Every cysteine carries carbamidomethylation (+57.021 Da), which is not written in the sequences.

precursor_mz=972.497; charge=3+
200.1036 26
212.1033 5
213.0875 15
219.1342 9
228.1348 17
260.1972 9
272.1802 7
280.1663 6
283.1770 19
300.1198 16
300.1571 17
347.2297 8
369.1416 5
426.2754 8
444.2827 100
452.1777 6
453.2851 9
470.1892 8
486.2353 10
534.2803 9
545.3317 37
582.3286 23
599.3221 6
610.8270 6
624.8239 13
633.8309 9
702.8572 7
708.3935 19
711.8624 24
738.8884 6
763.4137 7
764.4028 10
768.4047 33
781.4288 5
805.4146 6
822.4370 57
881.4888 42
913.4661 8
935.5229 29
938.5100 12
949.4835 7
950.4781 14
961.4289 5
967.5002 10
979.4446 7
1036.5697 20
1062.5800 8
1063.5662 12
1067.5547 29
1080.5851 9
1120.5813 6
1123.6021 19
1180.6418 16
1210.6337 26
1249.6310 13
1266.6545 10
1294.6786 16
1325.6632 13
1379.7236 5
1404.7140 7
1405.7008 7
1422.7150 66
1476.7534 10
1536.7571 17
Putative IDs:
1. QAPGKGLEWIGEINPDSSTINYTPSLK - 99%
PTMs: none
Formula: C130H203N33O43
Monoisotopic mass: 2914.4713 Da
Neutral mass: 2914.469 Da
Stretches of unproven order: Q1-A2, P3-E8, G11-E12, L26-K27
Annotation:
200.1036 26 b2
212.1033 5 int NP
213.0875 15 int PD
219.1342 9 ?
228.1348 17 int IN
260.1972 9 y2
272.1802 7 ?
280.1663 6 ?
283.1770 19 int PGK
300.1198 16 int PDS
300.1571 17 int GLE
347.2297 8 y3
369.1416 5 ?
426.2754 8 y4-18
444.2827 100 y4
452.1777 6 ?
453.2851 9 int PGKGL
470.1892 8 ?
486.2353 10 int GLEW
534.2803 9 ?
545.3317 37 y5
582.3286 23 int PGKGLE
599.3221 6 ?
610.8270 6 ?
624.8239 13 b12-18^2
633.8309 9 b12^2
702.8572 7 y13-18^2
708.3935 19 y6
711.8624 24 y13^2
738.8884 6 ?
763.4137 7 b8-18
764.4028 10 b8-17
768.4047 33 ?
781.4288 5 b8
805.4146 6 y7-17
822.4370 57 y7
881.4888 42 ?
913.4661 8 ?
935.5229 29 y8
938.5100 12 ?
949.4835 7 b9-18
950.4781 14 b9-17
961.4289 5 ?
967.5002 10 b9
979.4446 7 ?
1036.5697 20 y9
1062.5800 8 b10-18
1063.5662 12 b10-17
1067.5547 29 ?
1080.5851 9 b10
1120.5813 6 b11-17
1123.6021 19 y10
1180.6418 16 ?
1210.6337 26 y11
1249.6310 13 b12-17
1266.6545 10 b12
1294.6786 16 ?
1325.6632 13 y12
1379.7236 5 b13
1404.7140 7 y13-18
1405.7008 7 ?
1422.7150 66 y13
1476.7534 10 b14-17
1536.7571 17 y14

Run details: The peptides come from proteins digested with trypsin. Spectra were acquired by HCD fragmentation; the instrument was Q Exactive HF.